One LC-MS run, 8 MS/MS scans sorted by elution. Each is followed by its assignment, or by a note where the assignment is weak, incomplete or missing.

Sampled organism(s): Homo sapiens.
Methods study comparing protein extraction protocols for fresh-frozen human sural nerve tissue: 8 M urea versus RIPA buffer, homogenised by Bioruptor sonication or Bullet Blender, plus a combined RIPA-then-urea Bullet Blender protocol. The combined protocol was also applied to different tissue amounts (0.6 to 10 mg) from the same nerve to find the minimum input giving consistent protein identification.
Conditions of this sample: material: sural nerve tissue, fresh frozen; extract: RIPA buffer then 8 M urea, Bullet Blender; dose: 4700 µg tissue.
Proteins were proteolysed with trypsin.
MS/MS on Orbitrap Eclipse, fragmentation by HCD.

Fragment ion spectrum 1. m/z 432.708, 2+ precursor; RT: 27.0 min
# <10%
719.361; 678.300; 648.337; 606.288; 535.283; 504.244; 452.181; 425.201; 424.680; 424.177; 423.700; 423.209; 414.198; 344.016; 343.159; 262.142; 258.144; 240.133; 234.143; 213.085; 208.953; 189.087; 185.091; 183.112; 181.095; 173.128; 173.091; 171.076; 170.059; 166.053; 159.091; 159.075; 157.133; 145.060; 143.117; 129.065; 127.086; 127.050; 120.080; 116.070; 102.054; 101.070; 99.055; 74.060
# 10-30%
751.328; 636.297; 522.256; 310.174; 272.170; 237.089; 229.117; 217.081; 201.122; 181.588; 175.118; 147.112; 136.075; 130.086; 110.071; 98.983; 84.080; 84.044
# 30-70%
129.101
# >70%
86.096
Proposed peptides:
* IDNPDYK: high
Share of listed intensity explained: 50%; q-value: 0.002; Organism: Homo sapiens
Marked peaks: immonium L/I 86.10, y(1)-H2O 129.10, immonium K-NH3 84.08, y(1) 147.11, immonium Y 136.08, y(2) 310.17, y(6) 751.33, b(2) 229.12, y(1)-NH3 130.09, y(4) 522.26, y(5) 636.30, a(2) 201.12, parent-H2O^2+ 423.70, b(3) 343.16, y(3) 425.20, y(4)-H2O 504.24

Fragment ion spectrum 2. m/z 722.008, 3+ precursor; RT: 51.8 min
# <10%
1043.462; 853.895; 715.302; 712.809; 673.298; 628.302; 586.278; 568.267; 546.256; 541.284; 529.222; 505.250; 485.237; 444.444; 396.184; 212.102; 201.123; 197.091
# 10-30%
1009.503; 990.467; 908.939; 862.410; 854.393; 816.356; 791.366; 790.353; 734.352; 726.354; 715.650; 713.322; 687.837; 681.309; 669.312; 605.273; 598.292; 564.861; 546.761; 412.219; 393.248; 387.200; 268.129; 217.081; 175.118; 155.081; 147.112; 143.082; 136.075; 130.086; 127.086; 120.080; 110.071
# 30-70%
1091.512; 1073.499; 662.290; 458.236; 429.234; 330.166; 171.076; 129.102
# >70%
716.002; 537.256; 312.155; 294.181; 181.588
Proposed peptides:
* GAAGPP[Oxidation]GPP[Oxidation]GAAGTP[Oxidation]GLQGM[Oxidation]PGER: very low
Marked peaks: y(10)^2+ 537.26, parent-H2O^3+ 716.00, y(10) 1073.50, b(14) 1091.51, y(4) 458.24, y(6) 662.29, y(7) 790.35, y(1) 175.12, y(10)-CH4SO 1009.50, y(6)-CH4SO 598.29, b(10) 791.37, b(11) 862.41, internal P[Oxidation]GLQ 412.22, b(13) 990.47, y(5) 605.27, y(7)-CH4SO 726.35, internal GPP[Oxidation] 268.13, b(9) 734.35

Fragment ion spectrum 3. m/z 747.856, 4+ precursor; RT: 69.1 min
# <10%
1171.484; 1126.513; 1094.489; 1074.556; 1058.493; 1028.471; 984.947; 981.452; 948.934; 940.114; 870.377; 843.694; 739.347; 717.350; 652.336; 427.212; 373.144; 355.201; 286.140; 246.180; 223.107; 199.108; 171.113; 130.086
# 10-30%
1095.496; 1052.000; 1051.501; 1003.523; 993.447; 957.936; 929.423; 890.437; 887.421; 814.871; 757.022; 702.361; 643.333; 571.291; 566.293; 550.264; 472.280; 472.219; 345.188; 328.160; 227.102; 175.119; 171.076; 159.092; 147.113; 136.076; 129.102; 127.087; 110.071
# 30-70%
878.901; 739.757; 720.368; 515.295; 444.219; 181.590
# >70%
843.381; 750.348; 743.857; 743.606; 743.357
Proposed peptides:
* GPP[Oxidation]GPQGLP[Oxidation]GLAGTAGEP[Oxidation]GRDGNP[Oxidation]GSDGLP[Oxidation]GR: low
* GP[Oxidation]PGPQGLP[Oxidation]GLAGTAGEP[Oxidation]GRDGNP[Oxidation]GSDGLP[Oxidation]GR: very low
Localization is not certain.
Marked peaks for the leading candidate: y(17)^2+ 843.38, parent-NH3^4+ 743.61, parent-NH3^4+ iso1 743.86, y(15)^2+ 750.35, parent-H2O^4+ 743.36, y(18)^2+ 878.90, y(5) 515.30, b(8) 720.37, y(9)^2+ 444.22, b(10) 890.44, y(20)^2+ 957.94, b(23)^2+ iso1 1052.00, y(3) 345.19, y(21)^2+ 993.45, y(3)-NH3 328.16, b(23)^2+ 1051.50, b(11) 1003.52, y(9) 887.42, y(1) 175.12, b(6) 550.26, internal P[Oxidation]G 171.08, y(16)^2+ 814.87, a(2) 127.09, b(8)-H2O 702.36, internal P[Oxidation]GPQGL 566.29, y(19)^2+ 929.42, y(24)^3+ 757.02, y(11) 1058.49, internal DGL 286.14, y(21)-NH3^2+ 984.95, b(12) 1074.56, y(24)-NH3^2+ 1126.51, y(18)-NH3^2+ 870.38, internal P[Oxidation]GLA 355.20, internal GL 171.11, y(7) 717.35, y(20)-H2O^2+ 948.93

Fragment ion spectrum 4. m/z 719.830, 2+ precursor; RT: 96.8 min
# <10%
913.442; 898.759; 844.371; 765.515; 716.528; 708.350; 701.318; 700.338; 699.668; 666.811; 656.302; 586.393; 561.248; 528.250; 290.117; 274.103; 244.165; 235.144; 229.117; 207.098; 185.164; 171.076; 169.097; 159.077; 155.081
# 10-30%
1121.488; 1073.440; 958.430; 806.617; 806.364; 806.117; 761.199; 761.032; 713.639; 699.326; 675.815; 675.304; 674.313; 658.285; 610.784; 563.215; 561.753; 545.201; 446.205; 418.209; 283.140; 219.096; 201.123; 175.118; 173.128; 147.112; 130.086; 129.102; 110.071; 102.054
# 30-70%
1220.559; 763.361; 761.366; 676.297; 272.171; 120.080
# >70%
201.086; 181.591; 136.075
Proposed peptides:
* TGDTGMLPANYVEA: high
Share of listed intensity explained: 40%; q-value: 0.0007; Organism: Homo sapiens
Marked peaks: y(2)-H2O 201.09, immonium Y 136.08, b(7) 676.30, y(7) 763.36, b(12) 1220.56, b(11) 1121.49, internal PAN 283.14, b(7)-H2O 658.29, b(10) 958.43, internal PANYVE 674.31, internal PANY 446.21, b(6) 563.22, b(6)-H2O 545.20, y(2) 219.10, immonium E 102.05, b(3) 274.10, b(2) 159.08, internal TGM 290.12

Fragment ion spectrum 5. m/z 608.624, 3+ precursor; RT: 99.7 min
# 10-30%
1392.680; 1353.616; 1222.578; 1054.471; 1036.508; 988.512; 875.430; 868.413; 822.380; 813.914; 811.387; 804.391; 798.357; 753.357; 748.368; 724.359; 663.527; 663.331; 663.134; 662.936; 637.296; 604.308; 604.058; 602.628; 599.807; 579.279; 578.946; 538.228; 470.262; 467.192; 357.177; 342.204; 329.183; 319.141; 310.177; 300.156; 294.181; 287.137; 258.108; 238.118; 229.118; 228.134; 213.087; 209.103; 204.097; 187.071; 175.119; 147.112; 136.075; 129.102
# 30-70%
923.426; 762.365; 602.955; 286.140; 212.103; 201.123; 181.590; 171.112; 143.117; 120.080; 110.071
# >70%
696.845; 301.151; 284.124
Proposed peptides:
* VADALTNAVAHVDDMPNA: fairly high
Share of listed intensity explained: 53%; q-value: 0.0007; Organism: Homo sapiens
Marked peaks: b(14)^2+ 696.85, y(3) 301.15, y(3)-NH3 284.12, b(15)^2+ 762.37, internal PN 212.10, b(3) 286.14, parent-NH3^3+ 602.96, a(2) 143.12, b(2) 171.11, immonium H 110.07, b(14) 1392.68, b(4) 357.18, y(2)-NH3 187.07, internal HVDD 467.19, y(2) 204.10, b(5) 470.26, internal TNA 287.14, internal ADA 258.11, internal AH 209.10, a(4) 329.18, internal DAL 300.16, b(15)-H2O^2+ 753.36, parent-H2O^3+ 602.63

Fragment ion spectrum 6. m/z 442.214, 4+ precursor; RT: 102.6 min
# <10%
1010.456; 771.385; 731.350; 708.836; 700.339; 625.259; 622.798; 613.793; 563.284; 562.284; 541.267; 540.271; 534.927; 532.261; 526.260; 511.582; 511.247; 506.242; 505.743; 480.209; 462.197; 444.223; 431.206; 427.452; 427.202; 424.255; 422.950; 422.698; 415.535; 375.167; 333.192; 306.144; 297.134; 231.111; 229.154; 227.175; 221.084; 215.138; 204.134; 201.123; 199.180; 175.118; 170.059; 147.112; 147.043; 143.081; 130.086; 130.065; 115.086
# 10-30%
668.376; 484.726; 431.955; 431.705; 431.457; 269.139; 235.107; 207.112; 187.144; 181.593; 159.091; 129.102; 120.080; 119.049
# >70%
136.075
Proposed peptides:
* YAASSYLSLTPEQWK + a sodium ion in place of a proton (+21.982 Da) (site open): fairly high
Marked peaks: immonium Y 136.08, a(2) 207.11, immonium W 159.09, b(2) 235.11, y(1)-H2O 129.10, y(1) 147.11, y(1)-NH3 130.09, b(5)-H2O 462.20, y(2) 333.19, b(3) 306.14, b(4)-H2O 375.17, y(9)^2+ 562.28, b(5) 480.21, y(8)^2+ iso1 506.24, y(3)-NH3 444.22, y(8)^2+ 505.74, b(6)-H2O 625.26

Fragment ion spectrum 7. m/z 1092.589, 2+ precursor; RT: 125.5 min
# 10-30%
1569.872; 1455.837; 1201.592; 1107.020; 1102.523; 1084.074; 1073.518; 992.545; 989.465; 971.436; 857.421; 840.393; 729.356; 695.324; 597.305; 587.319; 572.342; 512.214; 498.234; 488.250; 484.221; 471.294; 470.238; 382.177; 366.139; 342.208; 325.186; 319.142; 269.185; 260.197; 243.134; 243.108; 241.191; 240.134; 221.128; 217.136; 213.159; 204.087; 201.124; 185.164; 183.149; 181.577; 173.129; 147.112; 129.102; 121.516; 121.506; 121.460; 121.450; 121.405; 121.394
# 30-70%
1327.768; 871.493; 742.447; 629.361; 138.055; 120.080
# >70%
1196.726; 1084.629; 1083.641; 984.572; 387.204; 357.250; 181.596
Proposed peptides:
* VTFN[Ammonia-loss]GLNQMIVIELGTNPLK: medium
Marked peaks: y(10) 1083.64, y(3) 357.25, y(9) 984.57, y(11) 1196.73, immonium F 120.08, y(12) 1327.77, y(8) 871.49, y(6) 629.36, y(7) 742.45, y(1) 147.11, y(4) 471.29, internal NQ 243.11, parent-NH3^2+ 1084.07, y(14) 1569.87, b(7) 729.36, internal IV 213.16, b(8) 857.42, internal IV-CO 185.16, y(13) 1455.84, b(9)-NH3 971.44, y(5) 572.34, y(1)-H2O 129.10, y(2) 260.20, internal NPL 325.19, b(5)-H2O 484.22, a(2) 173.13, b(8)-NH3 840.39, b(6)-H2O 597.31, y(18)^2+ 992.55, internal IE 243.13, b(2) 201.12

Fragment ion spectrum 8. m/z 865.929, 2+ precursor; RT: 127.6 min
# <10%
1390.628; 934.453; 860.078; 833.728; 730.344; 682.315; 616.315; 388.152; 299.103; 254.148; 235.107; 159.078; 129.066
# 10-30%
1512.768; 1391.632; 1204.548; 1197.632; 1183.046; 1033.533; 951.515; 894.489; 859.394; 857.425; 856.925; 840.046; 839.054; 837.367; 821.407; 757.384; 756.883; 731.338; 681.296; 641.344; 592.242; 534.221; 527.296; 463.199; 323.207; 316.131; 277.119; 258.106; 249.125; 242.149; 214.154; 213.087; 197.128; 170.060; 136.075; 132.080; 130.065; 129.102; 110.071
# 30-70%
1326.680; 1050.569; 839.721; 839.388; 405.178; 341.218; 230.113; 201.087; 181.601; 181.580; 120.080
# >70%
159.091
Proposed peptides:
* QIVWNGPVGVFEWEA: high
Share of listed intensity explained: 57%; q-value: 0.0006; Organism: Homo sapiens
Marked peaks: immonium W 159.09, immonium F 120.08, b(10) 1050.57, y(2)-H2O 201.09, b(12) 1326.68, y(3) 405.18, b(3) 341.22, b(8) 894.49, b(11) 1197.63, internal EW 316.13, y(5) 681.30, internal FE 277.12, b(10)-NH3 1033.53, parent-NH3^2+ 857.43, b(13) 1512.77, y(7) 837.37, a(2) 214.15, internal FEWE 592.24, b(2) 242.15, parent-H2O^2+ 856.93, y(4) 534.22, internal FE-CO 249.13, y(12) iso1 1391.63, b(9) 951.52, b(5) 641.34, internal PV 197.13, internal FEW 463.20, y(11) 1204.55, b(3)-H2O 323.21, b(4) 527.30, y(12) 1390.63, internal GPV 254.15